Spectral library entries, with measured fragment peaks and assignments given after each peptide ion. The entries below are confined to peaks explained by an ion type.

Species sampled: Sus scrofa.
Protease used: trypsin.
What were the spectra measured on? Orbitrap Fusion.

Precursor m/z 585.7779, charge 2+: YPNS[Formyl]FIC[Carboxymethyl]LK
[120.081]=167 "imm F"
[129.103]=275 "y1-H2O"
[130.087]=121 "y1-NH3"
[136.076]=740 "imm Y"
[147.113]=213 "y1"
[184.108]=40 "internal-PN-CO"
[212.104]=146 "internal-PN"
[233.129]=197 "a2"
[260.198]=117 "y2"
[261.124]=94 "b2"
[327.132]=56 "internal-PNS[Formyl]"
[377.148]=57 "internal-NS[Formyl]F"
[403.204]=36 "y3-H2O"
[421.214]=266 "y3"
[474.201]=76 "internal-PNS[Formyl]F"
[495.736]=143 "y8-NH3++"
[504.251]=999 "y8++"
[534.299]=166 "y4"
[577.269]=59 "parent-NH3++"
[681.367]=110 "y5"
[748.301]=47 "internal-PNS[Formyl]FIC[Carboxymethyl]"
[778.387]=73 "y6-H2O"
[796.396]=259 "y6"
[893.414]=67 "y7-NH3"
[910.439]=747 "y7"
[990.472]=50 "y8-NH3"
[1007.492]=347 "y8"
Estimated confidence: very likely, 90%